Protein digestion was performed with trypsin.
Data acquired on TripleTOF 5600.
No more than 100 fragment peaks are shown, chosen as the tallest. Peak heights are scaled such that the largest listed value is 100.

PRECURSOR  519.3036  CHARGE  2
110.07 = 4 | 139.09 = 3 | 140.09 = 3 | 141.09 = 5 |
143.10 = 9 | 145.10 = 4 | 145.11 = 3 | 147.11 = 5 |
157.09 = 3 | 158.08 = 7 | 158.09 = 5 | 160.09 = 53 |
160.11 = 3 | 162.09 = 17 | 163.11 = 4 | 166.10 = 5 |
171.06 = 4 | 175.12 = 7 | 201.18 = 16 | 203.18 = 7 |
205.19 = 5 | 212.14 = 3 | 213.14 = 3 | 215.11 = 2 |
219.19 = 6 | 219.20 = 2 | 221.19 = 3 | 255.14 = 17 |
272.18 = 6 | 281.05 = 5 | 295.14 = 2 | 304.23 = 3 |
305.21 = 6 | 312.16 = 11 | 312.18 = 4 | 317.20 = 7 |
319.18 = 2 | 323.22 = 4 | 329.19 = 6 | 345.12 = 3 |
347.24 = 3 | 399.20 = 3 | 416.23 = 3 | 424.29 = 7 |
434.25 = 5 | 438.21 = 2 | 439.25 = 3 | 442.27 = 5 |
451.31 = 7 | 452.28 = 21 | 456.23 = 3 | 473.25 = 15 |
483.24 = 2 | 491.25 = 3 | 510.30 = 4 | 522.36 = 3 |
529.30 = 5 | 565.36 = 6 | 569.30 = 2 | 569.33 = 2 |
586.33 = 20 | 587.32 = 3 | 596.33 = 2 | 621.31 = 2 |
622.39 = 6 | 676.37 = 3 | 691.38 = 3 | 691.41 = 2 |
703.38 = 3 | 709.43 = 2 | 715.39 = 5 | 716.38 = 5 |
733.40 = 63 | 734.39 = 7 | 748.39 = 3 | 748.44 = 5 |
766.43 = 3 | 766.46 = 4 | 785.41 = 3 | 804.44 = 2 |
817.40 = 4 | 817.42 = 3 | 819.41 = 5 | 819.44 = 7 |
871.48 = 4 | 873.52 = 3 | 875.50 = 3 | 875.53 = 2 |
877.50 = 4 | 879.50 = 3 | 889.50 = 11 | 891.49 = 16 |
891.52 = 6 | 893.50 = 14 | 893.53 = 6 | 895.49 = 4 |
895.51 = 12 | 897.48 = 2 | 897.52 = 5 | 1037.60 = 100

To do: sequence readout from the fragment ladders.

The precursor's neutral mass is 1036.593 Da, given m/z 519.3036 and charge 2+.

The y ladder begins at 19.018 (water plus a proton) and is read from the C-terminus:
y1 175.12: +156.10 = R
y2 272.18: +97.06 = P
y3 329.19: +57.01 = G
y4 416.23: +87.04 = S
y5 473.25: +57.02 = G
y6 586.33: +113.08 = L/I
The whole peptide (MH+) lies 451.27 above the last y ion, matching F with the terminal +304.21

Stepping through the b ions from the N-terminus, beginning from a proton (1.007):
b1 452.28: +451.27 = F with the terminal +304.21
b2 565.36: +113.08 = L/I
b3 622.39: +57.03 = G
b5 766.43: +144.04 = a mass that would fit G + S
Remaining mass between the last b ion and MH+ - H2O: 253.16 = a mass that would fit P + R

The matching peptide is [iTRAQ8plex]-FLGSGPR; 1036.597 Da is its calculated mass. The steps do not tell L from I, so the letters chosen there are not shown by the ladders.

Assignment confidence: 0.99
Peak labels:
ion	m/z
y1-NH3	158.09
y1	175.12
y2-NH3	255.14
y2	272.18
cleaved tag	305.21
y3-NH3	312.16
y3	329.19
y4-NH3	399.20
y4	416.23
a1	424.29
b1	452.28
y5-NH3	456.23
y5	473.25
p-H2O²⁺	510.30
b2	565.36
y6-NH3	569.30
y6	586.33
b3	622.39
b4-H2O	691.41
b5-H2O	748.44
b5	766.43
p	1037.60